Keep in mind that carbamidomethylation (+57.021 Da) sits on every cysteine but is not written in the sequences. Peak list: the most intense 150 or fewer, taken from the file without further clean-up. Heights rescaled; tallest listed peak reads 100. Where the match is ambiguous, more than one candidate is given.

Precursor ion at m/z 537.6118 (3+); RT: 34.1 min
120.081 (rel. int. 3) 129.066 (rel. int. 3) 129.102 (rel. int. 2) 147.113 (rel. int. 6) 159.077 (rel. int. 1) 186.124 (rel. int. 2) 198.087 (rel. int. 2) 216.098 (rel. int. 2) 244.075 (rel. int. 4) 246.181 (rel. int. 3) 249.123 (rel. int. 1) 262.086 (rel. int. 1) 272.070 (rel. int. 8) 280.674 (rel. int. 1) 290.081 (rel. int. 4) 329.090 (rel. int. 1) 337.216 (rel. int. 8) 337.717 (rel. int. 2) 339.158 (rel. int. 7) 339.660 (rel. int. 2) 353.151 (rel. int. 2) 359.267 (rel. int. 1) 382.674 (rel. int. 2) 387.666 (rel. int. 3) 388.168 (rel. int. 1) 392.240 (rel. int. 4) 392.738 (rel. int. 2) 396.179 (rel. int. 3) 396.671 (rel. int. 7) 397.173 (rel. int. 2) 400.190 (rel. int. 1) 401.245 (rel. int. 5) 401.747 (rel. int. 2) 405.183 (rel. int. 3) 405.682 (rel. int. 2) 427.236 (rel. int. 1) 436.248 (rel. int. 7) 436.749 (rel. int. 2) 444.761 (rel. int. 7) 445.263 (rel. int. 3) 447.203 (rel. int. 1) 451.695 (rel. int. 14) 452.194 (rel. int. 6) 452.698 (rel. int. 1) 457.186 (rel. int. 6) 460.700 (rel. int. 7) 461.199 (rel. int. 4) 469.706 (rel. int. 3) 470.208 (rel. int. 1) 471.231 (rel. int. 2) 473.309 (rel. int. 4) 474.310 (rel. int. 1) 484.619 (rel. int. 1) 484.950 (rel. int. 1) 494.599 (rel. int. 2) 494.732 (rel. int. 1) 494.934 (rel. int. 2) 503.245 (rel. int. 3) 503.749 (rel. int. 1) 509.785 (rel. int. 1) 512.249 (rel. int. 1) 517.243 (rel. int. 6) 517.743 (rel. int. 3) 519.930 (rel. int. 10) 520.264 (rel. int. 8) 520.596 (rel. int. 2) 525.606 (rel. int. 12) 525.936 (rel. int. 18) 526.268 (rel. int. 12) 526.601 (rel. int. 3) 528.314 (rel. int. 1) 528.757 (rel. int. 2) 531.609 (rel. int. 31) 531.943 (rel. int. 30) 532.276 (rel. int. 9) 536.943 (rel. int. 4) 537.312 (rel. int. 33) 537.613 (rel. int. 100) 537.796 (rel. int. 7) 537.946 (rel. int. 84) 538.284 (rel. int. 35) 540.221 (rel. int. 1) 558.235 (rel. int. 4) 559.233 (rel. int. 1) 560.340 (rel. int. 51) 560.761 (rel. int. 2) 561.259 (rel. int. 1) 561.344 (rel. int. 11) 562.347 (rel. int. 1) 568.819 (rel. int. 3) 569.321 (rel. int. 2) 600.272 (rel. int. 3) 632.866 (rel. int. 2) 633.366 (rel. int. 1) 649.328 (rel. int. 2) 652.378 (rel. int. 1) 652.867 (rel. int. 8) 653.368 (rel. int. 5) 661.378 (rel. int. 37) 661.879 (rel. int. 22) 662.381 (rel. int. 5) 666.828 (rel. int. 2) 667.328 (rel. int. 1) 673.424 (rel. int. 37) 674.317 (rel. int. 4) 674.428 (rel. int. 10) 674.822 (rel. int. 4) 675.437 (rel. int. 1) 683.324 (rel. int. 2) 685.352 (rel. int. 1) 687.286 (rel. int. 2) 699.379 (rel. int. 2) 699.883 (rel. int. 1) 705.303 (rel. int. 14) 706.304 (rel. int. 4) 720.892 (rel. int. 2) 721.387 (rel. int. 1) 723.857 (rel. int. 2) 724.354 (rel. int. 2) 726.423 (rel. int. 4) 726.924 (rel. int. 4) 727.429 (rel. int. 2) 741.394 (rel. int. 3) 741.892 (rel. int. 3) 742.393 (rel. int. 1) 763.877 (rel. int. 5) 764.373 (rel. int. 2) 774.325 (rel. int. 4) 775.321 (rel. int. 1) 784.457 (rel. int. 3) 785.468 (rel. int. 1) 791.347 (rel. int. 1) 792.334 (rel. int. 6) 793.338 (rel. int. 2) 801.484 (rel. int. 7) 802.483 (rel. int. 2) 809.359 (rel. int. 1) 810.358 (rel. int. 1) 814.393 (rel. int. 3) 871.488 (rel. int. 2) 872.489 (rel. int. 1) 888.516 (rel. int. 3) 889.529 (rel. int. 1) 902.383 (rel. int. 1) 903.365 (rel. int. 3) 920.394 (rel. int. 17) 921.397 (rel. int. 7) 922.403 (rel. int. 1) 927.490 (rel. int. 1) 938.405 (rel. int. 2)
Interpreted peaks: y1 = 147.113; y2 = 246.181; y3 = 359.267; y4 = 473.309; y5 = 560.340; y5²⁺ = 280.674; y6 = 673.424; y6²⁺ = 337.216; y7 = 801.484; y7²⁺ = 401.245; y8 = 888.516; y8²⁺ = 444.761; y10²⁺ = 568.819; y11²⁺ = 632.866; y12²⁺ = 661.378; y13²⁺ = 741.394; y13³⁺ = 494.599; b2 = 290.081; b8 = 938.405; b8²⁺ = 469.706; b12²⁺ = 683.324; y1-H2O = 129.102; y7-NH3 = 784.457; y7-H2O²⁺ = 392.240; y8-NH3 = 871.488; y8-NH3²⁺ = 436.248; y9-NH3²⁺ = 509.785; y12-H2O²⁺ = 652.378; y12-NH3²⁺ = 652.867; b2-H2O = 272.070; b3-H2O = 329.090; b4-H2O = 457.186; b5-H2O = 558.235; b6-H2O = 705.303; b6-H2O²⁺ = 353.151; b7-H2O = 792.334; b7-H2O²⁺ = 396.671; b8-H2O = 920.394; b8-H2O²⁺ = 460.700; b9-H2O²⁺ = 517.243; b10-H2O²⁺ = 560.761; b12-H2O²⁺ = 674.317; b13-H2O²⁺ = 723.857; a2 = 262.086; parent-H2O³⁺ = 531.609; parent³⁺ = 537.613; int GK = 186.124; int SQ-H2O = 198.087; int SQ = 216.098; int TF = 249.123; int CGKT = 447.203; immonium F = 120.081; y6²⁺+i = 337.717; y7-H2O²⁺+i = 392.738; b7-H2O²⁺+i = 397.173; y7²⁺+i = 401.747; y8-NH3²⁺+i = 436.749; y8²⁺+i = 445.263; b8-H2O²⁺+i = 461.199; b8²⁺+i = 470.208; y4+i = 474.310; y13³⁺+i = 494.934; b9-H2O²⁺+i = 517.743; parent-H2O³⁺+i = 531.943; parent-H2O³⁺+2i = 532.276; parent³⁺+i = 537.946; parent³⁺+2i = 538.284; b10-H2O²⁺+i = 561.259; y5+i = 561.344; y5+2i = 562.347; y10²⁺+i = 569.321; y11²⁺+i = 633.366; y12-NH3²⁺+i = 653.368; y12²⁺+i = 661.879; y12²⁺+2i = 662.381; y6+i = 674.428; b12-H2O²⁺+i = 674.822; y6+2i = 675.437; b6-H2O+i = 706.304; b13-H2O²⁺+i = 724.354; y13²⁺+i = 741.892; y13²⁺+2i = 742.393; b7-H2O+i = 793.338; y7+i = 802.483; y8-NH3+i = 872.489; b8-H2O+i = 921.397; b8-H2O+2i = 922.403
Putative IDs: {"ECGKTFSQISNLVK": "confident"}
Mods: only the fixed ones
Molecular formula: C69H115N19O23S
Intensity explained: 76%
Neutral mass: 1609.814 Da
Residues whose order the peaks leave open: T5-F6

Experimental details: Recorded for this sample: run type: standard. Peptides were fragmented with HCD. Source: synthetic peptides.